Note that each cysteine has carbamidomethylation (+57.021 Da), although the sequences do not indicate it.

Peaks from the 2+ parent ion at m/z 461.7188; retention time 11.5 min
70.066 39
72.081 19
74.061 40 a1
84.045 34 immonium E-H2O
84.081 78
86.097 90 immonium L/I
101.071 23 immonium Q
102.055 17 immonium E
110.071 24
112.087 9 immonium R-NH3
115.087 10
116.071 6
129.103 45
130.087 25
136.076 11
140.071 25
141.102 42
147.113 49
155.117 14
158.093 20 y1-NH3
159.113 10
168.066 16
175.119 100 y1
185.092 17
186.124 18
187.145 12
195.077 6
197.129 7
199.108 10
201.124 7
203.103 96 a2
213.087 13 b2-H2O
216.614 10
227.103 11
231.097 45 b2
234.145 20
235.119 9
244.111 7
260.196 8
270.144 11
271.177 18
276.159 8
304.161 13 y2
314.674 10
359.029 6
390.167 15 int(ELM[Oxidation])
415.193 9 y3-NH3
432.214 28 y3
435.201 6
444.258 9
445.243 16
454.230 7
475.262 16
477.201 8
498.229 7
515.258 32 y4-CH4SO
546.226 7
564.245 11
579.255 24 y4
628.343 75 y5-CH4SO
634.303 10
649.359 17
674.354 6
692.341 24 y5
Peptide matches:
- TELM[Oxidation]QER (99%)
Modified residues: oxidation on M4 | Calculated monoisotopic mass: 921.4226 Da | Precursor mass error: +0.5 ppm | Matched intensity: 49% | From protein: Cingulin (CGN, Q9P2M7) | Location: 1004-1010 | Neutral mass: 921.423 Da | Residues whose order the peaks leave open: T1-E2
Apparently also in the isolation window: HPEAEM[Oxidation]AQNSVR, 3+, precursor 462.21. Ions: 235.119 b2; 435.201 b4; 475.262 y4; 564.245 b5; 674.354 y6

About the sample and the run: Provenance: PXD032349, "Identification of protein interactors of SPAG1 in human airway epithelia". Sample origin: Homo sapiens. The protein sample was treated with trypsin for digestion. The instrument in this experiment was Q Exactive HF; ions were fragmented by HCD.